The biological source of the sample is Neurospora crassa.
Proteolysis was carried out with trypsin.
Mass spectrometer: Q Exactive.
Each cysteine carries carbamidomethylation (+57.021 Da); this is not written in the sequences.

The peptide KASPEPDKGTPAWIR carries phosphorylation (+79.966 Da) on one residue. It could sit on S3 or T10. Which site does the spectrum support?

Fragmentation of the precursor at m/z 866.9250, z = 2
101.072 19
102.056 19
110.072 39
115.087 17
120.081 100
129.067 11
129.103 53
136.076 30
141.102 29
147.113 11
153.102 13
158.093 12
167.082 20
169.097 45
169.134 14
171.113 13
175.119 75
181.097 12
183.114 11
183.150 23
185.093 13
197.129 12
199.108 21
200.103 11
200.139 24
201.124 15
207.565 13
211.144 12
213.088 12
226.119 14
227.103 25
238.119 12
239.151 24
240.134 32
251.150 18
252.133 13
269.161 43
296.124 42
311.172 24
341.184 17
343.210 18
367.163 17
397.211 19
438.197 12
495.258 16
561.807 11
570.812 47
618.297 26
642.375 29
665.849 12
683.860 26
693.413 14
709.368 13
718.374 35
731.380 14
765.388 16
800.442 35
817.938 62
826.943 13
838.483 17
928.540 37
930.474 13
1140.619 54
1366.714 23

Putting the modification on S3 matches y(10)++ at 570.812, y(8) at 928.540 and y(10) at 1140.619; putting it on T10 does not. The residue carrying it is S3: KAS[Phospho]PEPDKGTPAWIR.

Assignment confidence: confident, 99%
Annotated peaks: 175.12: y(1), 642.38: y(5), 800.44: y(7), 928.54: y(8), 1140.62: y(10), 570.81: y(10)++, 1366.71: y(12), 683.86: y(12)++, 200.14: b(2), 158.09: y(1)-NH3, 561.81: y(10)-H2O++, 718.37: y(13)-H3PO4++, 183.11: b(2)-NH3, 269.16: b(3)-H3PO4, 495.26: b(5)-H3PO4, 817.94: precursor-H3PO4++, 341.18: PDK internal, 102.06: E immonium